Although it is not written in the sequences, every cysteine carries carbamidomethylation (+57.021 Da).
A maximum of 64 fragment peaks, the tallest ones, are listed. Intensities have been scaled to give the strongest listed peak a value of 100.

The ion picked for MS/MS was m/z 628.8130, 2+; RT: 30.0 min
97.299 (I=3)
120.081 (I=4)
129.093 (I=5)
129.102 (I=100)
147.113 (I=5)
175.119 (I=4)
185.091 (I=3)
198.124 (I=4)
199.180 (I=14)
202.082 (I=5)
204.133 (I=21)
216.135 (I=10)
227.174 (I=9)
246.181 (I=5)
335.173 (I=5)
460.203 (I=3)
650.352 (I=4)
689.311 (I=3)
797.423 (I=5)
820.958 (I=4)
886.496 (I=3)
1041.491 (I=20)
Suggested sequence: SKDEFTTLMGK
Confidence: 0.99
Lower-ranked matches: none in contention
Calculated monoisotopic mass: 1255.6118 Da; Error: -0.3 ppm; Intensity explained: 75%; Bond coverage: 6 of 10
Interpreted peaks: y_1-H2O (129.10), y_2 (204.13), y_9 (1041.49), b_2 (216.14), y_1 (147.11), y_3 (335.17), y_7 (797.42), y_6 (650.35), b_2-H2O (198.12), immonium F (120.08), b_4 (460.20)

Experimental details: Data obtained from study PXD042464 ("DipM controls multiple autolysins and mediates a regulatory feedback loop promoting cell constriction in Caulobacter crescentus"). Sampled organism(s): Caulobacter vibrioides. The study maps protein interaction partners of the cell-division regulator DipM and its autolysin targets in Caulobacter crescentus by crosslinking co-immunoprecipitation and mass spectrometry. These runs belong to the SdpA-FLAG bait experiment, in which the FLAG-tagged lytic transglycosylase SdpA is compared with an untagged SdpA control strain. Experimental condition: strain: NA1000 derivative; material: cells; extract: anti-FLAG co-immunoprecipitation after formaldehyde crosslinking. Enzyme used for proteolysis: trypsin. Spectra were acquired by HCD fragmentation; the instrument was Q Exactive Plus.